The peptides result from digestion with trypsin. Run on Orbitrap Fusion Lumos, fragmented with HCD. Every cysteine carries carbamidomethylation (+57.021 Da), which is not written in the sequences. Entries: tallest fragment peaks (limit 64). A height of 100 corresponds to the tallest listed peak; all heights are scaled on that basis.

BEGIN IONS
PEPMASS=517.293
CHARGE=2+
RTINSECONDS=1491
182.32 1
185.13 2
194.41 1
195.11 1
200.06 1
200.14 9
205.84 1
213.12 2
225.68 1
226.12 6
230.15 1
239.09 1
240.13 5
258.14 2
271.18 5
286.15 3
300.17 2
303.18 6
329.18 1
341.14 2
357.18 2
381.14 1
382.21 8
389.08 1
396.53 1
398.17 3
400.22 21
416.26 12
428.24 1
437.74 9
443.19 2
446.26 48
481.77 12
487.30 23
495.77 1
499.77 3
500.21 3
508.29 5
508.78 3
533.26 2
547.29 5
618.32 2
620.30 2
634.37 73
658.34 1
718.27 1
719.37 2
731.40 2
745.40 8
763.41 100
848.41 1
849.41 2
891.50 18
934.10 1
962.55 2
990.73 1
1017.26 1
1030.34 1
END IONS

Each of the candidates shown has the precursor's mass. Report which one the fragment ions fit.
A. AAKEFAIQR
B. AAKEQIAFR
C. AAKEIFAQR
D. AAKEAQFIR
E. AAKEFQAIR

A fits best. Matched b and y ions: 15 for A, 9 for B, 11 for C, 9 for D and 11 for E.

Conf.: firm
Peak assignments: AI internal 185.13, AK internal 200.14, KE-CO internal 230.15, KE-H2O internal 240.13, KE internal 258.14, b3 271.18, y2-NH3 286.15, y2 303.18, AKE internal 329.18, y6++ 382.21, b4 400.22, y3 416.26, y7-NH3++ 437.74, y7++ 446.26, y8++ 481.77, y4 487.30, prec-H2O++ 508.29, prec-NH3++ 508.78, b5 547.29, b6 618.32, y5 634.37, b7 731.40, y6-H2O 745.40, y6 763.41, y7 891.50, y8 962.55